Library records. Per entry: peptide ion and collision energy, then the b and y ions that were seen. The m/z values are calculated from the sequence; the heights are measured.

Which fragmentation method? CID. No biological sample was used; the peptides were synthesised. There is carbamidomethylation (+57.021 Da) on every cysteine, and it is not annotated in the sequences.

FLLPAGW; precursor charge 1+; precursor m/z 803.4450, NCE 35
m/z:262.119, int:0.030, ann:y2
m/z:333.156, int:0.010, ann:y3
m/z:430.208, int:1.000, ann:y4
m/z:471.297, int:0.020, ann:b4
m/z:542.334, int:0.050, ann:b5
m/z:543.293, int:0.130, ann:y5
m/z:599.355, int:0.170, ann:b6

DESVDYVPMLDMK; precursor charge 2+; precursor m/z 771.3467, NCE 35
m/z:245.077, int:0.020, ann:b2
m/z:278.153, int:0.030, ann:y2
m/z:332.109, int:0.030, ann:b3
m/z:393.180, int:0.060, ann:y3
m/z:431.177, int:0.050, ann:b4
m/z:506.264, int:0.020, ann:y4
m/z:546.204, int:0.110, ann:b5
m/z:605.796, int:0.010, ann:y10^2
m/z:637.305, int:0.020, ann:y5
m/z:649.312, int:0.050, ann:y11^2
m/z:709.268, int:0.140, ann:b6
m/z:713.833, int:0.010, ann:y12^2
m/z:734.358, int:1.000, ann:y6
m/z:808.336, int:0.330, ann:b7
m/z:833.426, int:0.310, ann:y7
m/z:905.389, int:0.010, ann:b8
m/z:996.489, int:0.210, ann:y8
m/z:1036.429, int:0.020, ann:b9
m/z:1111.516, int:0.680, ann:y9
m/z:1149.513, int:0.060, ann:b10
m/z:1210.585, int:0.060, ann:y10
m/z:1264.540, int:0.050, ann:b11
m/z:1297.617, int:0.070, ann:y11
m/z:1395.581, int:0.020, ann:b12

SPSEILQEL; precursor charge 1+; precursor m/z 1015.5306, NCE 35
m/z:389.203, int:0.020, ann:y3
m/z:401.167, int:0.060, ann:b4
m/z:502.287, int:0.020, ann:y4
m/z:514.251, int:0.190, ann:b5
m/z:615.371, int:0.030, ann:y5
m/z:627.335, int:0.220, ann:b6
m/z:744.414, int:0.030, ann:y6
m/z:755.393, int:0.500, ann:b7
m/z:831.446, int:0.030, ann:y7
m/z:884.436, int:1.000, ann:b8
m/z:928.499, int:0.010, ann:y8

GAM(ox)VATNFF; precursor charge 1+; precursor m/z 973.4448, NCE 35
m/z:375.170, int:0.013, ann:b4
m/z:446.207, int:0.120, ann:b5
m/z:528.245, int:0.027, ann:y4
m/z:547.254, int:0.107, ann:b6
m/z:599.282, int:0.067, ann:y5
m/z:661.297, int:0.160, ann:b7
m/z:698.351, int:0.067, ann:y6
m/z:808.366, int:1.000, ann:b8
m/z:845.386, int:0.107, ann:y7
m/z:916.423, int:0.040, ann:y8

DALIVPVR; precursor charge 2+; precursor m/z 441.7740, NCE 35
m/z:187.071, int:0.080, ann:b2
m/z:300.155, int:0.380, ann:b3
m/z:348.742, int:0.190, ann:y6^2
m/z:371.240, int:0.180, ann:y3
m/z:413.239, int:0.650, ann:b4
m/z:470.309, int:1.000, ann:y4
m/z:512.308, int:0.170, ann:b5
m/z:583.393, int:0.620, ann:y5
m/z:696.477, int:0.070, ann:y6

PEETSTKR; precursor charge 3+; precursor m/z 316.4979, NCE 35
m/z:175.119, int:0.135, ann:y1
m/z:202.634, int:0.090, ann:y3^2
m/z:227.103, int:0.281, ann:b2
m/z:246.150, int:0.101, ann:y4^2
m/z:296.674, int:0.697, ann:y5^2
m/z:303.214, int:0.281, ann:y2
m/z:356.145, int:0.292, ann:b3
m/z:361.196, int:0.382, ann:y6^2
m/z:387.187, int:0.034, ann:b7^2
m/z:404.262, int:0.225, ann:y3
m/z:425.717, int:1.000, ann:y7^2
m/z:457.193, int:0.101, ann:b4
m/z:491.294, int:0.079, ann:y4
m/z:544.225, int:0.011, ann:b5
m/z:592.341, int:0.056, ann:y5

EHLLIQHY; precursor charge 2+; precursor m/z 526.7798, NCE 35
m/z:182.081, int:0.134, ann:y1
m/z:267.109, int:0.060, ann:b2
m/z:380.193, int:0.418, ann:b3
m/z:393.729, int:0.015, ann:y6^2
m/z:436.243, int:1.000, ann:b7^2
m/z:462.259, int:0.045, ann:y7^2
m/z:673.367, int:0.045, ann:y5
m/z:786.451, int:0.104, ann:y6
m/z:871.478, int:0.119, ann:b7